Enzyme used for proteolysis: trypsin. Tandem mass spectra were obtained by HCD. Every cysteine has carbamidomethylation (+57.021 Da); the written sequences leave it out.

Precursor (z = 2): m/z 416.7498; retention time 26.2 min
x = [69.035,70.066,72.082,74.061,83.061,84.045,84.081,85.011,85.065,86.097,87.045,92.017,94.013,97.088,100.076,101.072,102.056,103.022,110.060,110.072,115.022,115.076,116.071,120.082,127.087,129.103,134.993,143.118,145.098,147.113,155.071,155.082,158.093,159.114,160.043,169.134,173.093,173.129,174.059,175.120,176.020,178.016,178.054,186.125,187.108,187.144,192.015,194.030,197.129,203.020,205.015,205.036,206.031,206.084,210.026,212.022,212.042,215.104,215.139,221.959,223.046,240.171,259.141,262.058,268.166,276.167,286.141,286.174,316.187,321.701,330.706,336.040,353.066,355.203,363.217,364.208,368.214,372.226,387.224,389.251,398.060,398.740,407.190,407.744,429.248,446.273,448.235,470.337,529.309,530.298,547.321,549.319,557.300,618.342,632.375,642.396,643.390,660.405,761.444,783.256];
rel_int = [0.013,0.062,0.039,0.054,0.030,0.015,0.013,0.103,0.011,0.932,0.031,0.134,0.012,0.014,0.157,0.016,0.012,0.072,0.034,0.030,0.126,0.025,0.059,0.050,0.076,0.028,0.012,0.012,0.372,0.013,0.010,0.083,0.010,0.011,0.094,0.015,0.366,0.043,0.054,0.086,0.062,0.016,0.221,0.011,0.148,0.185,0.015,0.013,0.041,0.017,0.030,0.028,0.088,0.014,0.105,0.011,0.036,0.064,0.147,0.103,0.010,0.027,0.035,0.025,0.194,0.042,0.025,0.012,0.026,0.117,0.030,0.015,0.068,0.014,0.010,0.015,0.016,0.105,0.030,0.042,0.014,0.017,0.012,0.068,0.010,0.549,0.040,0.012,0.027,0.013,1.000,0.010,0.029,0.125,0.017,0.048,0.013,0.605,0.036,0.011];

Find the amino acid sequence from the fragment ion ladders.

The 2+ precursor at m/z 416.7498 corresponds to a neutral mass of 831.485 Da.

Beginning at water plus a proton (19.018), read the y ions from the C-terminus:
y1 175.120: +156.102 = R
y2 276.167: +101.047 = T
y3 389.251: +113.084 = L/I
y4 446.273: +57.022 = G
y5 547.321: +101.048 = T
y6 660.405: +113.084 = L/I
From the final y ion to the whole peptide (MH+): 172.09 = a mass that would fit A + T

b series, N-terminal end first, starting from the mass of a proton (1.007):
b2 173.093: +172.086 = a mass that would fit A + T
b3 286.174: +113.081 = L/I
b4 387.224: +101.050 = T

So far the sequence reads <172.086>LTGLTR, with masses in place of the unread parts. L stands for leucine or isoleucine, which have the same mass.

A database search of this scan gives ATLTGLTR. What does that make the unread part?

The gap of 172.086 is AT, calculated 172.085.
The peptide's calculated mass is 831.481 Da.

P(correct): 0.99
Fragment assignments: 547.321 is y5+; 86.097 is immonium L/I; 660.405 is y6+; 446.273 is y4+; 145.098 is a2+; 173.093 is b2+; 268.166 is b3-H2O+; 187.144 is int(TL-CO); 215.139 is int(TL); 321.701 is y6-H2O++; 372.226 is y3-NH3+; 175.120 is y1+; 155.082 is b2-H2O+; 407.744 is prec-H2O++; 74.061 is immonium T; 642.396 is y6-H2O+; 389.251 is y3+; 276.167 is y2+; 197.129 is int(TL-H2O); 259.141 is y2-NH3+; 330.706 is y6++; 387.224 is b4+; 529.309 is y5-H2O+; 316.187 is int(TLT); 530.298 is y5-NH3+; 286.174 is b3+; 158.093 is y1-NH3+; 429.248 is y4-NH3+